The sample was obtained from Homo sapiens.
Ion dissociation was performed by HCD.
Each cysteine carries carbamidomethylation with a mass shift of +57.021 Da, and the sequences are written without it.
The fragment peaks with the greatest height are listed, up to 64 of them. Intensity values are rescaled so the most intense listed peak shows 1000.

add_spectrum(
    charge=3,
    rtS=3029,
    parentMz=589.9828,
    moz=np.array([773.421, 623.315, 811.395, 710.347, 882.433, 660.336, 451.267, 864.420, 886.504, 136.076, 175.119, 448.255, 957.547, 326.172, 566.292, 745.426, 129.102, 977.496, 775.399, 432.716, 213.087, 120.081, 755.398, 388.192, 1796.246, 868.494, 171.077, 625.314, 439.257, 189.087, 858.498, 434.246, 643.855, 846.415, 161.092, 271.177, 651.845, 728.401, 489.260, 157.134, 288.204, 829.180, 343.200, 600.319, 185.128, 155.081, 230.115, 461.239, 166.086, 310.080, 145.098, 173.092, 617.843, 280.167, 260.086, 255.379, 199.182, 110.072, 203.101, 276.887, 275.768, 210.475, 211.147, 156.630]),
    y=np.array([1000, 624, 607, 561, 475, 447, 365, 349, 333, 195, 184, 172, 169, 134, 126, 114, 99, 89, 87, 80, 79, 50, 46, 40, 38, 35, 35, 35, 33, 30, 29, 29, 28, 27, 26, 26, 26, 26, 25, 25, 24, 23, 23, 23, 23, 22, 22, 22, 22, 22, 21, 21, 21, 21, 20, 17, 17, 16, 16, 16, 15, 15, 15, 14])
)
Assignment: KGVYPDLLATSGDYLR
Est. probability: 0.99
Alternatives: nothing close
Mods: none | Formula: C80H126N20O25 | Precursor mass error: +3.5 ppm | Backbone bonds with an ion: 11 of 15 | Precursor neutral mass: 1766.927 Da | Order not fixed by the main ion series: K1-Y4, P5-D6
Assigned peaks: y1 at 175.119, y2 at 288.204, y3 at 451.267, y4 at 566.292, y5 at 623.315, y6 at 710.347, y7 at 811.395, y8 at 882.433, b4 at 448.255, b6 at 660.336, b7 at 773.421, b8 at 886.504, b9 at 957.547, y2-NH3 at 271.177, y8-H2O at 864.420, y8-H2O²⁺ at 432.716, y9-H2O²⁺ at 489.260, y12-H2O²⁺ at 651.845, b8-H2O at 868.494, a7 at 745.426, AT-CO internal at 145.098, AT-H2O internal at 155.081, LA-CO internal at 157.134, TS-CO internal at 161.092, TS-H2O internal at 171.077, AT internal at 173.092, LA internal at 185.128, TS internal at 189.087, PD internal at 213.087, SGD internal at 260.086, PDL internal at 326.172, PDLL internal at 439.257, Y immonium at 136.076